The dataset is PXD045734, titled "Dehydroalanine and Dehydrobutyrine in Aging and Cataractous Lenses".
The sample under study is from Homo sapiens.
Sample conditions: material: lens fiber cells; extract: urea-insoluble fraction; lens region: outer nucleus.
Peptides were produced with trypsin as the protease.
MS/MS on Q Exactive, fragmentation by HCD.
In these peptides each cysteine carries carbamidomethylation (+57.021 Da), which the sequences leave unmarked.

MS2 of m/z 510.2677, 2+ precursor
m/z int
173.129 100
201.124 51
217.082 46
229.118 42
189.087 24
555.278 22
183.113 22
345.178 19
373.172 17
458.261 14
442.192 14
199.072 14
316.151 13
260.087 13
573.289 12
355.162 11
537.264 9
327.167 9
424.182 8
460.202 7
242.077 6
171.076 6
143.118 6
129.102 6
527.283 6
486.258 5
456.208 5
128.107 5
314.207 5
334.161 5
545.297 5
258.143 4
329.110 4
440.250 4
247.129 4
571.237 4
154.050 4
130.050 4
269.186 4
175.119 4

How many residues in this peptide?
A total of 10 residues.

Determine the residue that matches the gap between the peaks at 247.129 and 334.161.
Between the peaks lies a gap of 87.032, matching serine (S), for which the residue mass is 87.032.

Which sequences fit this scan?
TVLDSGISEV
Certainty: 0.99

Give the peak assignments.
247.129: y2, 334.161: y3, 201.124: b2, 314.207: b3, 573.289: b6, 229.118: y2-H2O, 316.151: y3-H2O, 486.258: y5-H2O, 183.113: b2-H2O, 555.278: b6-H2O, 173.129: a2, 545.297: a6, 189.087: internal SE-CO, 199.072: internal SE-H2O, 217.082: internal SE, 242.077: internal DSG-H2O, 258.143: internal SGI, 260.087: internal DSG, 345.178: internal SGIS, 373.172: internal LDSG